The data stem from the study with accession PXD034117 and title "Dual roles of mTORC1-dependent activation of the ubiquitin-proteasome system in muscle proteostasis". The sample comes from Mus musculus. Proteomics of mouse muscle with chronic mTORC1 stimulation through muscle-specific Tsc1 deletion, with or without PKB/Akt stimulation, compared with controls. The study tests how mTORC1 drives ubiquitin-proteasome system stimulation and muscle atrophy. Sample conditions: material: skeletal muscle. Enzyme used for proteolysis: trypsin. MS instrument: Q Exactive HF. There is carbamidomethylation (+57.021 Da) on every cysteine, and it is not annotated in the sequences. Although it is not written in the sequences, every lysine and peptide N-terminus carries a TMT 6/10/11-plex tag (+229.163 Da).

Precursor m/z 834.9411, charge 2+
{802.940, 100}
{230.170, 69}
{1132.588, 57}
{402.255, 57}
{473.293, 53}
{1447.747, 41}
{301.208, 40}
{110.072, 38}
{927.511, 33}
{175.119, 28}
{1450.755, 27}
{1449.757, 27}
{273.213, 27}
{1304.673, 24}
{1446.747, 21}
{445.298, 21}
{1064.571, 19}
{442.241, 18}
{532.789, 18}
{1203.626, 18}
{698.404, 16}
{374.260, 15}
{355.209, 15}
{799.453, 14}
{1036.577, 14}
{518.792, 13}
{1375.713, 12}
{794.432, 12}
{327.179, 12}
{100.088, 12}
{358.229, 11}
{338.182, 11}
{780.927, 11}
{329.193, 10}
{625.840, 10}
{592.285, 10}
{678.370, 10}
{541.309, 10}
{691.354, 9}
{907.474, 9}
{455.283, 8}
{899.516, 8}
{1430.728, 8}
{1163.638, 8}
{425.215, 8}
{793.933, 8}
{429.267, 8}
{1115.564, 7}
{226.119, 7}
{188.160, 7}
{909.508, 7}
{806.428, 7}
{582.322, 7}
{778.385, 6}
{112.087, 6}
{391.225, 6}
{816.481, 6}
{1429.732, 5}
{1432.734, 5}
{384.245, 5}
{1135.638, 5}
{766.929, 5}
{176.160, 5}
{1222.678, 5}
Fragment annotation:
802.940 precursor-CH4SO++
230.170 tag ion
1132.588 y(10)-CH4SO
402.255 b(2)
473.293 b(3)
301.208 b(1)
110.072 imm H
927.511 b(7)
175.119 y(1)
273.213 a(1)
1304.673 y(12)-CH4SO
445.298 a(3)
1064.571 b(8)
442.241 y(4)-CH4SO
532.789 b(8)++
1203.626 y(11)-CH4SO
698.404 b(5)
374.260 a(2)
355.209 y(3)-CH4SO
799.453 b(6)
1036.577 a(8)
625.840 b(10)++
592.285 int(PQTQH)
678.370 y(6)-CH4SO
541.309 y(5)-CH4SO
691.354 int(PQTQHV)
907.474 y(8)-CH4SO
455.283 b(3)-H2O
899.516 a(7)
1163.638 b(9)
909.508 b(7)-H2O
806.428 y(7)-CH4SO
582.322 b(9)++
112.087 imm R-NH3
384.245 b(2)-H2O
1135.638 a(9)
Candidates, best first: {"ATAPQTQHVSPM(+15.99)R": "secure, 99%"}
Mods: oxidation on M12
Precursor mass error: +3.6 ppm
Intensity explained: 72%
Bond coverage: 10 of 12
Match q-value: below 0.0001
Taxon: Mus musculus
Residues whose order the peaks leave open: P4-Q5, P11-M12